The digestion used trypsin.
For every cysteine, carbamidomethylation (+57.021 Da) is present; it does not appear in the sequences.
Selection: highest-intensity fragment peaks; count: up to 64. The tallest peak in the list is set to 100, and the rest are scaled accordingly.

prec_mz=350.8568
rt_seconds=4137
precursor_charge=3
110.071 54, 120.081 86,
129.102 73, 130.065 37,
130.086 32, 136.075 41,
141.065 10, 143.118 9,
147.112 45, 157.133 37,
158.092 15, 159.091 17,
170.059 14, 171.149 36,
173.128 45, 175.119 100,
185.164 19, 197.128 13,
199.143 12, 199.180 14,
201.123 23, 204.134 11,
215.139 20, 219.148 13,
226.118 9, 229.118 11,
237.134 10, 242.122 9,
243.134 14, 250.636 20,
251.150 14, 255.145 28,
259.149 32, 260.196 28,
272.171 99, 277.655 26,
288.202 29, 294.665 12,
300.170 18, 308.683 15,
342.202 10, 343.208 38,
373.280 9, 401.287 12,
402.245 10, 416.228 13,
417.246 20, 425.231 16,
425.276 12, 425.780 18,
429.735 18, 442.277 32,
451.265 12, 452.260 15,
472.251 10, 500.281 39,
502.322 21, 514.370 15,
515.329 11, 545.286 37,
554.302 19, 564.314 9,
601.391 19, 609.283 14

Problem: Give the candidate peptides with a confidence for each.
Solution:
* KFWM(ox)VAPR: 98%

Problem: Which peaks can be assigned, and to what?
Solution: y1 at 175.119, y2 at 272.171, imm F at 120.081, y3 at 343.208, b4-CH4SO at 545.286, y4 at 442.277, y2-NH3 at 255.145, imm W at 159.091, y1-NH3 at 158.092, b4 at 609.283

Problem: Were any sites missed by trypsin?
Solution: Cleavage was missed after K1, for a total of 1.

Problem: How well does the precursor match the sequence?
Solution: theoretical_mz=350.8566; error=+0.5 ppm.